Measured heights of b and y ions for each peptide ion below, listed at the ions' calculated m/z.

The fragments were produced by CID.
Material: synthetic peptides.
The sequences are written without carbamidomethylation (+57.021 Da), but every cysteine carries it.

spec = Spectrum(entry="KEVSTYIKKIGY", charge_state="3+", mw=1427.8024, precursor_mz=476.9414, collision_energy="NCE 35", peak_mz=np.array([129.576, 179.110, 182.081, 239.103, 258.145, 273.150, 304.692, 352.187, 357.213, 361.234, 411.224, 442.766, 444.245, 480.282, 493.289, 539.319, 545.293, 586.340, 595.861, 608.377, 650.861, 708.356, 721.461, 821.440, 884.524, 949.535, 985.572, 1072.604]), relInt=np.array([0.01, 0.01, 0.07, 0.04, 0.01, 0.01, 0.03, 0.02, 0.01, 0.10, 0.02, 0.05, 0.01, 0.05, 0.03, 0.01, 0.05, 0.45, 0.03, 0.30, 1.00, 0.08, 0.12, 0.02, 0.02, 0.01, 0.01, 0.01]), assignment=["b2^2", "b3^2", "y1", "y2", "b2", "b5^2", "y5^2", "y3", "b3", "y6^2", "b7^2", "y7^2", "b4", "y4", "y8^2", "b9^2", "b5", "y10^2", "b10^2", "y5", "y11^2", "b6", "y6", "b7", "y7", "b8", "y8", "y9"])

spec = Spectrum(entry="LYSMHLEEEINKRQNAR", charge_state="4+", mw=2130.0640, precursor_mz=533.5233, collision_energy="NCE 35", peak_mz=np.array([175.119, 215.458, 246.156, 258.156, 277.155, 296.170, 316.647, 322.683, 333.865, 360.199, 364.187, 373.189, 376.879, 386.730, 437.710, 443.752, 462.908, 495.227, 496.578, 500.602, 502.231, 548.612, 564.815, 591.298, 618.979, 623.295, 629.312, 629.337, 632.286, 644.359, 680.316, 693.858, 744.364, 745.370, 750.400, 772.454, 818.929, 822.414, 874.413, 884.450, 886.443, 886.497, 927.966, 999.581, 1003.455, 1009.497, 1132.498, 1245.582]), relInt=np.array([0.03, 0.01, 0.01, 0.01, 0.88, 0.02, 0.06, 0.08, 0.06, 0.02, 0.14, 0.02, 0.23, 0.04, 0.06, 0.09, 0.09, 0.06, 0.07, 1.00, 0.07, 0.02, 0.26, 0.14, 0.24, 0.09, 0.65, 0.65, 0.10, 0.02, 0.02, 0.79, 0.10, 0.02, 0.68, 0.03, 0.29, 0.01, 0.05, 0.04, 0.01, 0.01, 0.01, 0.01, 0.04, 0.01, 0.02, 0.01]), assignment=["y1", "y5^3", "y2", "y6^3", "b2", "y7^3", "b5^2", "y5^2", "y8^3", "y3", "b3", "b6^2", "y9^3", "y6^2", "b7^2", "y7^2", "y11^3", "b4", "b12^3", "y12^3", "b8^2", "b13^3", "y9^2", "b14^3", "y15^3", "b10^2", "b15^3", "y10^2", "b5", "y5", "b11^2", "y11^2", "b12^2", "b6", "y12^2", "y6", "y13^2", "b13^2", "b7", "y14^2", "b14^2", "y7", "y15^2", "y8", "b8", "y16^2", "b9", "b10"])

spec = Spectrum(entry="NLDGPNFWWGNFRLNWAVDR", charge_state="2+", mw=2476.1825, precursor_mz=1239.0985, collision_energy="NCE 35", peak_mz=np.array([389.214, 400.183, 460.251, 497.235, 611.278, 646.331, 674.349, 758.347, 760.374, 767.389, 802.873, 859.415, 873.458, 916.437, 933.963, 944.426, 990.984, 1009.476, 1029.559, 1039.511, 1044.995, 1094.529, 1130.505, 1152.043, 1176.627, 1187.527, 1290.670, 1301.570, 1347.692, 1448.638, 1533.771, 1604.739, 1717.823, 1719.850, 1831.866, 1866.919, 1980.962]), relInt=np.array([0.12, 0.05, 0.29, 0.03, 0.09, 0.64, 0.12, 0.14, 0.71, 0.28, 0.02, 0.05, 1.00, 0.07, 0.04, 0.22, 0.32, 0.09, 0.12, 0.94, 0.07, 0.09, 0.25, 0.08, 0.13, 0.18, 0.08, 0.11, 0.17, 0.05, 0.08, 0.31, 0.15, 0.16, 0.17, 0.01, 0.13]), assignment=["y3", "b4", "y4", "b5", "b6", "y5", "y11^2", "b7", "y6", "y12^2", "b13^2", "b14^2", "y7", "b15^2", "y14^2", "b8", "y15^2", "b16^2", "y8", "y16^2", "b17^2", "b18^2", "b9", "b19^2", "y9", "b10", "y10", "b11", "y11", "b12", "y12", "b13", "b14", "y13", "b15", "y14", "y15"])

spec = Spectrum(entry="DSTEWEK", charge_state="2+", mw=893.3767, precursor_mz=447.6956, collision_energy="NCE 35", peak_mz=np.array([147.113, 203.066, 276.155, 296.142, 304.114, 346.666, 390.182, 433.157, 462.235, 591.277, 619.236, 692.325, 748.278, 779.357]), relInt=np.array([0.16, 0.23, 0.10, 0.01, 0.04, 0.07, 0.07, 0.12, 0.46, 0.53, 0.06, 1.00, 0.33, 0.06]), assignment=["y1", "b2", "y2", "y4^2", "b3", "y5^2", "y6^2", "b4", "y3", "y4", "b5", "y5", "b6", "y6"])

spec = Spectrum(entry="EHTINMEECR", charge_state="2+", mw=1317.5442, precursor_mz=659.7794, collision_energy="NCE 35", peak_mz=np.array([267.109, 298.145, 335.150, 362.641, 368.156, 428.187, 464.192, 476.205, 481.241, 492.708, 526.729, 572.724, 593.235, 595.258, 595.283, 724.275, 726.324, 838.318, 855.367, 951.402, 984.409, 1052.450, 1144.440]), relInt=np.array([0.19, 0.02, 0.29, 0.02, 0.09, 0.03, 0.32, 0.05, 0.04, 0.05, 0.13, 0.05, 0.35, 0.36, 0.36, 0.37, 0.13, 1.00, 0.11, 0.55, 0.16, 0.98, 0.07]), assignment=["b2", "b5^2", "y2", "y5^2", "b3", "b7^2", "y3", "y7^2", "b4", "b8^2", "y8^2", "b9^2", "y4", "y9^2", "b5", "y5", "b6", "y6", "b7", "y7", "b8", "y8", "b9"])

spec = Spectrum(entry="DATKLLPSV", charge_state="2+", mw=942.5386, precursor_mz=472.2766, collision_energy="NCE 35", peak_mz=np.array([187.071, 205.118, 265.153, 288.119, 302.171, 321.695, 370.221, 379.245, 413.737, 415.255, 416.214, 528.339, 529.298, 642.382, 656.434, 739.435, 757.482, 826.467, 828.519]), relInt=np.array([0.05, 0.03, 0.01, 0.03, 0.95, 0.01, 0.03, 0.01, 0.04, 0.09, 0.04, 0.02, 0.09, 1.00, 0.04, 0.03, 0.14, 0.07, 0.01]), assignment=["b2", "y2", "b5^2", "b3", "y3", "b6^2", "b7^2", "y7^2", "b8^2", "y4", "b4", "y5", "b5", "b6", "y6", "b7", "y7", "b8", "y8"])

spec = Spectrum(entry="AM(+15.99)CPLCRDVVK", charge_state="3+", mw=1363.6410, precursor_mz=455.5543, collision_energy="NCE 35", peak_mz=np.array([147.113, 173.128, 219.080, 246.181, 308.692, 345.250, 379.110, 388.708, 445.250, 453.193, 476.163, 493.776, 510.707, 560.241, 573.792, 589.247, 609.775, 616.378, 647.309, 749.278, 776.408, 889.492, 905.379, 1020.406, 1119.474]), relInt=np.array([0.01, 0.01, 0.04, 0.01, 0.01, 0.02, 0.02, 0.01, 0.01, 0.01, 0.01, 0.18, 0.02, 0.03, 1.00, 0.01, 0.03, 0.01, 0.09, 0.01, 0.01, 0.01, 0.01, 0.01, 0.01]), assignment=["y1", "y3^2", "b2", "y2", "y5^2", "y3", "b3", "y6^2", "y7^2", "b7^2", "b4", "y8^2", "b8^2", "b9^2", "y9^2", "b5", "b10^2", "y5", "y10^2", "b6", "y6", "y7", "b7", "b8", "b9"])

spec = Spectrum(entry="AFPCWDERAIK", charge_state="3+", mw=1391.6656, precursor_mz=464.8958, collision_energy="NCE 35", peak_mz=np.array([147.113, 166.121, 219.113, 244.171, 260.197, 308.692, 316.166, 331.234, 366.206, 459.246, 476.196, 487.335, 531.727, 539.261, 587.787, 616.378, 623.787, 661.322, 662.276, 731.405, 777.302, 906.345, 917.484]), relInt=np.array([0.01, 0.01, 0.07, 0.01, 0.01, 0.01, 0.01, 0.01, 0.01, 0.01, 0.01, 0.01, 0.01, 0.01, 1.00, 0.01, 0.01, 0.01, 0.01, 0.01, 0.01, 0.01, 0.01]), assignment=["y1", "y3^2", "b2", "y4^2", "y2", "y5^2", "b3", "y3", "y6^2", "y7^2", "b4", "y4", "b8^2", "y8^2", "y9^2", "y5", "b10^2", "y10^2", "b5", "y6", "b6", "b7", "y7"])

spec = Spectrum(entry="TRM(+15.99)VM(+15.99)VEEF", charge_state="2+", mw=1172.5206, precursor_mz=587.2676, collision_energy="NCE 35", peak_mz=np.array([166.086, 258.156, 295.129, 326.151, 375.685, 405.191, 424.171, 440.207, 504.728, 523.240, 536.744, 651.295, 670.275, 750.364, 769.344, 879.406, 916.379, 1008.449]), relInt=np.array([0.01, 0.02, 0.07, 0.01, 0.03, 0.01, 0.05, 0.13, 1.00, 0.06, 0.01, 0.12, 0.02, 0.17, 0.01, 0.33, 0.01, 0.14]), assignment=["y1", "b2", "y2", "b5^2", "b6^2", "b3", "y3", "b7^2", "b8^2", "y4", "y8^2", "b5", "y5", "b6", "y6", "b7", "y7", "b8"])

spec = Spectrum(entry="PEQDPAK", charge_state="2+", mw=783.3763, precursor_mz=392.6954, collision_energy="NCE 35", peak_mz=np.array([147.113, 218.150, 227.103, 315.203, 344.169, 355.161, 430.230, 470.188, 558.288, 567.241, 638.278, 687.331]), relInt=np.array([0.04, 0.01, 0.08, 1.00, 0.01, 0.02, 0.01, 0.87, 0.14, 0.01, 0.05, 0.06]), assignment=["y1", "y2", "b2", "y3", "y6^2", "b3", "y4", "b4", "y5", "b5", "b6", "y6"])